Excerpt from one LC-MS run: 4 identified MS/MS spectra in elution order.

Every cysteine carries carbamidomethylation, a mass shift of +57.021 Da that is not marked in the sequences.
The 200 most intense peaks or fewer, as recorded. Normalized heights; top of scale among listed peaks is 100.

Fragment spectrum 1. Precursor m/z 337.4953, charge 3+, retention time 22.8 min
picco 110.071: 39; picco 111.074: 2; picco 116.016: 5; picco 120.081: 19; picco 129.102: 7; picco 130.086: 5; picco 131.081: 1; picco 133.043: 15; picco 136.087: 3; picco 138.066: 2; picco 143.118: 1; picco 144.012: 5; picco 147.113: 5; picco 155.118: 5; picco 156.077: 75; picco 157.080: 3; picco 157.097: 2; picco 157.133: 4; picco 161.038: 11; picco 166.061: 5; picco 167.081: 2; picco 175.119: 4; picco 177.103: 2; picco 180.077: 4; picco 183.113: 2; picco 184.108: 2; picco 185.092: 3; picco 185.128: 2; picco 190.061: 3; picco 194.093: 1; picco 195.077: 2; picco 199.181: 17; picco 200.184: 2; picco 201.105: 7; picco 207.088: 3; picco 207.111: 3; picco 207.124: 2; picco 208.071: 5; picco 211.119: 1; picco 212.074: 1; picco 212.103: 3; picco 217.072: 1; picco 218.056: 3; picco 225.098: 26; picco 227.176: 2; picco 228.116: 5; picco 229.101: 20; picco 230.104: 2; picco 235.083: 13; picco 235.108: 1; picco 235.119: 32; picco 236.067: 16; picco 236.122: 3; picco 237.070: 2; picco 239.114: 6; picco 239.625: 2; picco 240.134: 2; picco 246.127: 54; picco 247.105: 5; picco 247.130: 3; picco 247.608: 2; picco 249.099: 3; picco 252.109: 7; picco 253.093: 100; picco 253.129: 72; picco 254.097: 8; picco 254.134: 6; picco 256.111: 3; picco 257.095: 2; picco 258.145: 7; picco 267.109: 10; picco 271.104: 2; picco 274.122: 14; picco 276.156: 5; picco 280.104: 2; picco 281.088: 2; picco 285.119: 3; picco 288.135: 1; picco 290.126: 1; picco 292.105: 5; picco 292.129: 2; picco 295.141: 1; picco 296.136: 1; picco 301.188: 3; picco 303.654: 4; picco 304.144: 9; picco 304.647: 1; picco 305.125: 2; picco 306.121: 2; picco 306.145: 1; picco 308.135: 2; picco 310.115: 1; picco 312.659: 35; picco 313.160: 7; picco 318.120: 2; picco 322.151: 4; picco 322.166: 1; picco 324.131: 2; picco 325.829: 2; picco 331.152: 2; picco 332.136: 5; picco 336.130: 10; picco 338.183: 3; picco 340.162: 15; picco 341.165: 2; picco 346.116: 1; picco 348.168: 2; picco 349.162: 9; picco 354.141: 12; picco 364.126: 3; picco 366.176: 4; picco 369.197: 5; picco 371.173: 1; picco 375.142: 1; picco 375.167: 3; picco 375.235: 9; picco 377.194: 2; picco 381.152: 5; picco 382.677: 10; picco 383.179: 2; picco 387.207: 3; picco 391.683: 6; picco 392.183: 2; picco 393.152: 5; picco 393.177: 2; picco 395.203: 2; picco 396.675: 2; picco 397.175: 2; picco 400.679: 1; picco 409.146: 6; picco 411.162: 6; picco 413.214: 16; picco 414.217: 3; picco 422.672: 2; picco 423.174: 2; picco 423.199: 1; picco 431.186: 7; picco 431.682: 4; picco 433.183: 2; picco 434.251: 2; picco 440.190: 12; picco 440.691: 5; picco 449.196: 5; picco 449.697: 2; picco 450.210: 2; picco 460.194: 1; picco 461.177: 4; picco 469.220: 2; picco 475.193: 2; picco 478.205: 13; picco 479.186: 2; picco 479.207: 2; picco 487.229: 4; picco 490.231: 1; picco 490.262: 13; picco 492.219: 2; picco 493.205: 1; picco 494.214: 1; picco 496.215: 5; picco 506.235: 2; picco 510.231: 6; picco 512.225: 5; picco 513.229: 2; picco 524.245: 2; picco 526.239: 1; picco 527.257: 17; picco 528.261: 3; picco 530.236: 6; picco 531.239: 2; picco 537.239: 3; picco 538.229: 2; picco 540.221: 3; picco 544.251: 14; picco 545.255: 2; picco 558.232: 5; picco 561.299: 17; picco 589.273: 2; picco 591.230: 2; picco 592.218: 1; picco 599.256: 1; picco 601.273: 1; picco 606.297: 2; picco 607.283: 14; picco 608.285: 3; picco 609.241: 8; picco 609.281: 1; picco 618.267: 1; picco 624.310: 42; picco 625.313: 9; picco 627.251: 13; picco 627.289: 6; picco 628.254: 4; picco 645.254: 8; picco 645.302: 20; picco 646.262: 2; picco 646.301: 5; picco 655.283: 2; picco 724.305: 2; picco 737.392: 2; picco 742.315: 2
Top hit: IDHTGFSPH, almost certain, 99%
Mods: none | Precursor mass error: +2.3 ppm | Matched intensity: 31% | Source protein: Gamma-adducin (ADD3, Q9UEY8) | Neutral mass: 1009.464 Da
Annotated peaks: imm H 110.071, imm H isotope 111.074, imm F 120.081, y1-H2O 138.066, y1 156.077, y1 isotope 157.080, y2-H2O 235.119, y2-H2O isotope 236.122, y2 253.129, y2 isotope 254.134, int TGF-H2O 288.135, int GFS 292.129, int HTG 296.136, int TGF 306.145, y3-H2O 322.151, int DHT-H2O 336.130, y3 340.162, y3 isotope 341.165, b3-H2O 348.168, int DHT 354.141, b3 366.176, y7-H2O++ 382.677, y7-H2O++ isotope 383.179, y7++ 391.683, y7++ isotope 392.183, int TGFS 393.177, int DHTG 411.162, y8-H2O++ 440.190, y8-H2O++ isotope 440.691, y8++ 449.196, y8++ isotope 449.697, y4-H2O 469.220, y4 487.229, b5-H2O 506.235, b5 524.245, y5-H2O 526.239, y5 544.251, y5 isotope 545.255, y6-H2O 627.289, y6 645.302, y6 isotope 646.301

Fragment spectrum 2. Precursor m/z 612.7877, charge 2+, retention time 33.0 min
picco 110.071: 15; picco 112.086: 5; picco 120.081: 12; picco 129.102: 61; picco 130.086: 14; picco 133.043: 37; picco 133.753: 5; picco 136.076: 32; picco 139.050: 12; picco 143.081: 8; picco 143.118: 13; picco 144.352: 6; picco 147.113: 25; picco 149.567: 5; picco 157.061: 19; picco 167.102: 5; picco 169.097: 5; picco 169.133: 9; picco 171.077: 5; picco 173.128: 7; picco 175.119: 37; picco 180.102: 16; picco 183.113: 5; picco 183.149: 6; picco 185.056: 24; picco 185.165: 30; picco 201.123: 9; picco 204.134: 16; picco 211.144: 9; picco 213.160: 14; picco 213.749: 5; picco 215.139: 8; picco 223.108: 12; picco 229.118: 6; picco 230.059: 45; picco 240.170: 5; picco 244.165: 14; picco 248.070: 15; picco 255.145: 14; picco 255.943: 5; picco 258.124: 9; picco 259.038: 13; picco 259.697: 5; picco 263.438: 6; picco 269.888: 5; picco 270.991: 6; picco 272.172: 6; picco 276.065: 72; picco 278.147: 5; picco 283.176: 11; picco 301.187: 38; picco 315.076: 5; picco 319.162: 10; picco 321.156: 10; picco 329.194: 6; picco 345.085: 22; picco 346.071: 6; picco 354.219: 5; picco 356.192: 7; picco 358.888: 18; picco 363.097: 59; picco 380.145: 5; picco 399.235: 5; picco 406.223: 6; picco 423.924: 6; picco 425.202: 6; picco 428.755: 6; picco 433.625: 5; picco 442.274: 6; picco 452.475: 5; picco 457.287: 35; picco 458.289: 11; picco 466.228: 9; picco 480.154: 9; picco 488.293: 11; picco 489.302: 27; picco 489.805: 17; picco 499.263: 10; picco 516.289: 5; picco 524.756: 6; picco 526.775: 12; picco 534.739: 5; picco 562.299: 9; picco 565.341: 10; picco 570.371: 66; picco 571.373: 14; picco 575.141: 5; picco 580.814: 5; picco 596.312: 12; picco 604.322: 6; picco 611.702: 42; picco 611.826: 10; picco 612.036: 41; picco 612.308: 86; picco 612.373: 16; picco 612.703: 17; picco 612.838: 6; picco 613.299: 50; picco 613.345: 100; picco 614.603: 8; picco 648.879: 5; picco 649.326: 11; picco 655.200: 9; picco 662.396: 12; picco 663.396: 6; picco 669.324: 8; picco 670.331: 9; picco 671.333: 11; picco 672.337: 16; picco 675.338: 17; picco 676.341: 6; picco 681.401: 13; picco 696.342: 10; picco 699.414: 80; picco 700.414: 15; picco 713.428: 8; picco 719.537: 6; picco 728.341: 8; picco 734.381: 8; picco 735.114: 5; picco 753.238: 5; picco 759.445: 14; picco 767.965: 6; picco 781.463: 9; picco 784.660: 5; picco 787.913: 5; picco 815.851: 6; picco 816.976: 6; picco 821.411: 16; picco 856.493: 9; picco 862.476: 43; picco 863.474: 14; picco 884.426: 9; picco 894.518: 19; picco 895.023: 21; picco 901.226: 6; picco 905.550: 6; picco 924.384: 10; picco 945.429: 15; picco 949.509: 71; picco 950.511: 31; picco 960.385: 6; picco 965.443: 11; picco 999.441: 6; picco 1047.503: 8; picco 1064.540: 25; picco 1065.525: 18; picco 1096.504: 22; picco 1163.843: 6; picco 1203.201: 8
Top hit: CDSYEIRPGK, almost certain, 99%
Mods: only the fixed ones | Precursor mass error: +0.3 ppm | Matched intensity: 37% | Source protein: Heterogeneous nuclear ribonucleoprotein R (HNRNPR, O43390) | Neutral mass: 1223.561 Da
Annotated peaks: imm R-NH3 112.086, y1-H2O 129.102, y1-NH3 130.086, a1 133.043, imm Y 136.076, y1 147.113, y2 204.134, a2 248.070, b2 276.065, y3-H2O 283.176, y3 301.187, b3-H2O 345.085, b3 363.097, int SYE 380.145, int EIR 399.235, y4 457.287, y4 isotope 458.289, int YEIR 562.299, y5 570.371, y5 isotope 571.373, b5 655.200, y6-H2O 681.401, y6 699.414, y6 isotope 700.414, y7 862.476, y7 isotope 863.474, b7 924.384, y8 949.509, y8 isotope 950.511, y9-NH3 1047.503, y9 1064.540

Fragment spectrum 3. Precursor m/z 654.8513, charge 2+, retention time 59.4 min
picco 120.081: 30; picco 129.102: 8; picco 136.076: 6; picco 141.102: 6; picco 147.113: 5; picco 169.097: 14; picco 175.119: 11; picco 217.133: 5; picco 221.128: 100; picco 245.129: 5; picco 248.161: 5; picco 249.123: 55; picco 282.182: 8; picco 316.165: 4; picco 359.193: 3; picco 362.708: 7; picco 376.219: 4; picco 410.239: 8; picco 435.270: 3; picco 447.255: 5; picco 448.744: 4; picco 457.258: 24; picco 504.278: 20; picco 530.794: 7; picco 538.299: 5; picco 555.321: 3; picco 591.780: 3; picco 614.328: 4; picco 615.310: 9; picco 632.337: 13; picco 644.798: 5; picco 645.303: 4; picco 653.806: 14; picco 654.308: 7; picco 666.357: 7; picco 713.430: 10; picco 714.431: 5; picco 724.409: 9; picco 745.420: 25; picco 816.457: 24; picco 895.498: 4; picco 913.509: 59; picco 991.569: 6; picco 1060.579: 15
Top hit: TFFPALQGAQTK, almost certain, 99%
Mods: none | Precursor mass error: +0.5 ppm | Matched intensity: 82% | Source protein: Tryptophan--tRNA ligase, cytoplasmic (WARS1, P23381) | Neutral mass: 1307.688 Da
Annotated peaks: imm F 120.081, y1-H2O 129.102, int PA-CO 141.102, y1 147.113, int PA 169.097, int FP-CO 217.133, a2 221.128, int FP 245.129, y2 248.161, b2 249.123, int PAL 282.182, int FPA 316.165, y3-NH3 359.193, y3 376.219, int PALQ 410.239, y4 447.255, y9-NH3++ 448.744, y9++ 457.258, y5 504.278, y10++ 530.794, int PALQGA 538.299, y6-H2O 614.328, y6-NH3 615.310, y6 632.337, y7 745.420, y8 816.457, y9-H2O 895.498, y9 913.509, y10 1060.579

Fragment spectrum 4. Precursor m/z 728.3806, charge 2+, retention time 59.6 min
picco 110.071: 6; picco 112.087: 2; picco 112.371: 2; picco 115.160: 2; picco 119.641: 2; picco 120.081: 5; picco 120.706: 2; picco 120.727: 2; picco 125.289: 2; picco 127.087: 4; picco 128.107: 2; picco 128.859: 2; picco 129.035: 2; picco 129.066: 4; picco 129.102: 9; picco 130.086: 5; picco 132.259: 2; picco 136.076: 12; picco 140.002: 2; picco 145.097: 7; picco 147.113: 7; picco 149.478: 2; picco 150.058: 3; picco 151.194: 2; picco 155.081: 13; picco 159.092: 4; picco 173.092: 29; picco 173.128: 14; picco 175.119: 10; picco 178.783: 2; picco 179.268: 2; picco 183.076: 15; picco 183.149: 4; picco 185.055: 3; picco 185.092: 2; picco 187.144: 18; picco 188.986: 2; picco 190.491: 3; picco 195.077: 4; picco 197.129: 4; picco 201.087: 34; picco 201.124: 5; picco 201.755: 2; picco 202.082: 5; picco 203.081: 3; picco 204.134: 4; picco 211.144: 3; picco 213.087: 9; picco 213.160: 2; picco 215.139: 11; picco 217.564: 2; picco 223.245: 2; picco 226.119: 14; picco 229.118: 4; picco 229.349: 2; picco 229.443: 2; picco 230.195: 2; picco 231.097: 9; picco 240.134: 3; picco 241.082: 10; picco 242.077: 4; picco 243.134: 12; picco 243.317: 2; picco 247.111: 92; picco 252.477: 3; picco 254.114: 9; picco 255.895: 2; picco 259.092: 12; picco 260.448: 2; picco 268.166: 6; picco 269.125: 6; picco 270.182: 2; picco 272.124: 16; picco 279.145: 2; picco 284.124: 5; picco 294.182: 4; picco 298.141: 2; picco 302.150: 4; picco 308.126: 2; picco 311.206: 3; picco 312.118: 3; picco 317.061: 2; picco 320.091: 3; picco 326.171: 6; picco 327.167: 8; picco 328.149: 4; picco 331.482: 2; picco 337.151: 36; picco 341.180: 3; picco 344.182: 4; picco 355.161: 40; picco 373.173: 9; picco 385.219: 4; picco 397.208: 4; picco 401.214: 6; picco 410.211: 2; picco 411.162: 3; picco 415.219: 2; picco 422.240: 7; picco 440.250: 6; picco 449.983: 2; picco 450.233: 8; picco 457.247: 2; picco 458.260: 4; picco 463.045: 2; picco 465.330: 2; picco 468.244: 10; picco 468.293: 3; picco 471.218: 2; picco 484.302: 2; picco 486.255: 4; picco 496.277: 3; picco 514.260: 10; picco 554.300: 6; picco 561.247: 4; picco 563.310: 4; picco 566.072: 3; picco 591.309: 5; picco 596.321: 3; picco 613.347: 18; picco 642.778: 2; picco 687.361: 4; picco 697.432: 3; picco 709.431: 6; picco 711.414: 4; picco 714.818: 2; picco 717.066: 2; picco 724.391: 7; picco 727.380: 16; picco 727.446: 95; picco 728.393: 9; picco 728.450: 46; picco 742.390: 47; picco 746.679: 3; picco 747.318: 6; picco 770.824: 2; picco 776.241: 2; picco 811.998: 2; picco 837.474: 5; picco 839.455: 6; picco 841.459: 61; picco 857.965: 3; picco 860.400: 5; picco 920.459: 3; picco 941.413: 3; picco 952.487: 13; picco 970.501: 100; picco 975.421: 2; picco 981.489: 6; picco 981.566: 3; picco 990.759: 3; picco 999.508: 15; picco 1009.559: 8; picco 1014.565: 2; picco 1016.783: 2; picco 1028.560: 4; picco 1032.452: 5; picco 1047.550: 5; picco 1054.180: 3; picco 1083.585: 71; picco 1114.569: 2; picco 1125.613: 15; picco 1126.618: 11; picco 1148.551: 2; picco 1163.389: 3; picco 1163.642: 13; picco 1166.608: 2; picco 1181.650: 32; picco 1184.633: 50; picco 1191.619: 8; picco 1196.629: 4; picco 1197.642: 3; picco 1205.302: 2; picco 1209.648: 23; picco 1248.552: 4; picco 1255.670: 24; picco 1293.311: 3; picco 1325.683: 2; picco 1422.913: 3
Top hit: EAATLEVERPLPM, almost certain, 99%
Mods: none | Precursor mass error: +1.9 ppm | Matched intensity: 51% | Source protein: Hepatoma-derived growth factor (HDGF, P51858) | Neutral mass: 1454.747 Da
Annotated peaks: imm R-NH3 112.087, y1 150.058, a2 173.092, b2-H2O 183.076, int PL-CO 183.149, int TL-CO 187.144, int TL-H2O 197.129, b2 201.087, int EV-CO 201.124, int PL 211.144, int TL 215.139, int EV 229.118, int LE 243.134, y2 247.111, b3-H2O 254.114, b3 272.124, int TLE-H2O 326.171, int TLE 344.182, b4-H2O 355.161, b4 373.173, int VER 385.219, int ATLE 415.219, y4 457.247, a5 458.260, b5-H2O 468.244, b5 486.255, int EVER 514.260, y5-NH3 596.321, y5 613.347, y6 742.390, y7 841.459, y8-H2O 952.487, y8 970.501, b9 999.508, y9 1083.585, a11 1181.650, y10 1184.633, b11 1209.648, y11 1255.670

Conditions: The sample was taken from Homo sapiens. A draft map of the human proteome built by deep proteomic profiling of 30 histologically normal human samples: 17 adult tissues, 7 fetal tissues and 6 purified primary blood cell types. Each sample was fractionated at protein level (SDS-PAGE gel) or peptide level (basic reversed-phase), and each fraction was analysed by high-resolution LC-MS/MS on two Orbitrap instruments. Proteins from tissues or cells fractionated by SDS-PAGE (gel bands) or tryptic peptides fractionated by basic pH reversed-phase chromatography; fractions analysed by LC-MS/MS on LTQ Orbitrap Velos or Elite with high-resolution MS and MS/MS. Recorded for this sample: clinical group: histologically normal; time: adult; material: B cells; extract: basic reversed-phase peptide fractionation; method: basic reversed-phase fractionation, LTQ Orbitrap Elite; fraction: 02. Fragmentation mode: HCD.